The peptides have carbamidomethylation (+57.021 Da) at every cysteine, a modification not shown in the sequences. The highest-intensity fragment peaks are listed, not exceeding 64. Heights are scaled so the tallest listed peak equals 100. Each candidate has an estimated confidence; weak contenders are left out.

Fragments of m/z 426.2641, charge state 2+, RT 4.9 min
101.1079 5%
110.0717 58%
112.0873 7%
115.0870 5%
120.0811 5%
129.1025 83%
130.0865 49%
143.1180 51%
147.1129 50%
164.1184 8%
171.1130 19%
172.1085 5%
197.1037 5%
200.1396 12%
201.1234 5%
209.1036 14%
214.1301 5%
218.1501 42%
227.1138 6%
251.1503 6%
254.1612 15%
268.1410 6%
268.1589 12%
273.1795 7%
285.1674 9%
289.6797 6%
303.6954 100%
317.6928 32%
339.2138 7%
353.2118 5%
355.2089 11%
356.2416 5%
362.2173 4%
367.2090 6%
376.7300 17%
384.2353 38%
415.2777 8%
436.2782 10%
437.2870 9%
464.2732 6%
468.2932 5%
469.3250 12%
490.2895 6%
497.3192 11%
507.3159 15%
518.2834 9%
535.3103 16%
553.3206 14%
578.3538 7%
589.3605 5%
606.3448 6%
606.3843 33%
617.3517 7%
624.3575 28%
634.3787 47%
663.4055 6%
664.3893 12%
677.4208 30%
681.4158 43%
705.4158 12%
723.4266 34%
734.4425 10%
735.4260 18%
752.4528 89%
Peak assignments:
752.4528	y7
129.1025	y1-H2O
110.0717	immonium H
143.1180	a2
147.1129	y1
130.0865	y1-NH3
634.3787	b6
681.4158	y6
218.1501	y2
384.2353	b4
606.3843	a6
317.6928	b6²⁺
677.4208	a7
171.1130	b2
735.4260	y7-NH3
376.7300	y7²⁺
209.1036	internal-HA
469.3250	a5
664.3893	y6-NH3
705.4158	b7
200.1396	a3
355.2089	y3
497.3192	b5
285.1674	internal-AGR
112.0873	immonium R-NH3
617.3517	b6-NH3
464.2732	internal-GRIH
251.1503	internal-IH
367.2090	b4-NH3
201.1234	y2-NH3
353.2118	b7²⁺
101.1079	immonium K
356.2416	a4
214.1301	internal-GR
468.2932	y4
Top candidate: VAGRIHAK (99%)
PTMs: none; Molecular formula: C37H66N14O9; Mass error: -0.1 ppm; Explained intensity: 70%; Bond coverage: 6 of 7; Taxon: Mus musculus; Observed mass: 850.514 Da; Order not shown by the fragments: G3-R4

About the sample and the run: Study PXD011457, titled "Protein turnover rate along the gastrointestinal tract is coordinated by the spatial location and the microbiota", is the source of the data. The sample is from Mus musculus. Experimental condition: fraction: SAX fraction pH 11. Enzymatic digestion was performed using trypsin. Peptide fragmentation: HCD.